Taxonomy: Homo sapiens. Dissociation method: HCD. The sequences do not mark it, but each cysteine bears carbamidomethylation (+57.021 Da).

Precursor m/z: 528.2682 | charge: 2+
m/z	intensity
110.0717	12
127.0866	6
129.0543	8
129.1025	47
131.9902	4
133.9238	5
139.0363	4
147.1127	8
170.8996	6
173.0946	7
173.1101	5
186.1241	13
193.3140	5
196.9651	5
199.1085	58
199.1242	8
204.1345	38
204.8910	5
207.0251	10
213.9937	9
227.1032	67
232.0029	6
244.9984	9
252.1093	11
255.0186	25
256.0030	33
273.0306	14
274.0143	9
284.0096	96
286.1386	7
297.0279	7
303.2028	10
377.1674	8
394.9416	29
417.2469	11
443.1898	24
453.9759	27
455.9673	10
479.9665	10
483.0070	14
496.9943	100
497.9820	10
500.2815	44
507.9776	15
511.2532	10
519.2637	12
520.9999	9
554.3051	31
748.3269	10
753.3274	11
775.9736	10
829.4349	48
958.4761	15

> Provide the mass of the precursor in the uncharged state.
Result 1054.522 Da; calc: (m/z − 1.00728) × 2.

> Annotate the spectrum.
110.0717 Imm-H, 129.1025 y1-18, 147.1127 y1, 186.1241 y2-18, 199.1085 a2, 204.1345 y2, 227.1032 b2, 303.2028 y3, 377.1674 b6(2+), 417.2469 y4, 519.2637 parent-18(2+), 554.3051 y5, 753.3274 b6, 829.4349 y7, 958.4761 y8

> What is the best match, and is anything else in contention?
- PEFQHNVGK: 0.99